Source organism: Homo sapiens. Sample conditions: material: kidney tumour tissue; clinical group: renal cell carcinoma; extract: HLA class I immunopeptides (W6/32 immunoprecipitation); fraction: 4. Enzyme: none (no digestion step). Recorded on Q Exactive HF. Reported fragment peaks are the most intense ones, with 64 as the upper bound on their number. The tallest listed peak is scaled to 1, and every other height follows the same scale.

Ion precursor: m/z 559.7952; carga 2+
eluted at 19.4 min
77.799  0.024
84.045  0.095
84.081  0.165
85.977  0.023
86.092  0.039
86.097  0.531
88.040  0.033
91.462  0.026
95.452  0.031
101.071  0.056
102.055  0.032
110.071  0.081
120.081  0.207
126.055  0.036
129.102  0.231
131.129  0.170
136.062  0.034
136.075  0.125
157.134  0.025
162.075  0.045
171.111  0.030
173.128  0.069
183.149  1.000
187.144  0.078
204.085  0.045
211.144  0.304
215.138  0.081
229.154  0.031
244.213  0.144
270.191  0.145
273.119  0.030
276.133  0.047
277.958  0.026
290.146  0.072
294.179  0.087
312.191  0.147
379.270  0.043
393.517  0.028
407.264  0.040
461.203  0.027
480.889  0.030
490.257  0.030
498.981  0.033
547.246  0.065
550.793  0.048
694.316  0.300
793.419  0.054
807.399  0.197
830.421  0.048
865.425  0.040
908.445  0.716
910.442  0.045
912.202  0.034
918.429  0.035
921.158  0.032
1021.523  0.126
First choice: PITIFQERD
Reliability: 99%
Lower-ranked matches: none in contention
Formula: C50H79N13O16
Calculated monoisotopic mass: 1117.5768 Da
Mass error: -0.8 ppm
Protein match: Glyceraldehyde-3-phosphate dehydrogenase (GAPDH, P04406)
Protein's organism: Homo sapiens
Fragment matches: 290.146 is y2 | 547.246 is y4 | 694.316 is y5 | 807.399 is y6 | 908.445 is y7 | 1021.523 is y8 | 211.144 is b2 | 312.191 is b3 | 273.119 is y2-NH3 | 294.179 is b3-H2O | 407.264 is b4-H2O | 183.149 is a2 | 550.793 is precursor-H2O++ | 187.144 is IT-CO internal | 215.138 is IT internal | 276.133 is FQ internal | 84.045 is imm. E-H2O | 86.097 is imm. L/I | 88.040 is imm. D | 101.071 is imm. Q | 102.055 is imm. E | 120.081 is imm. F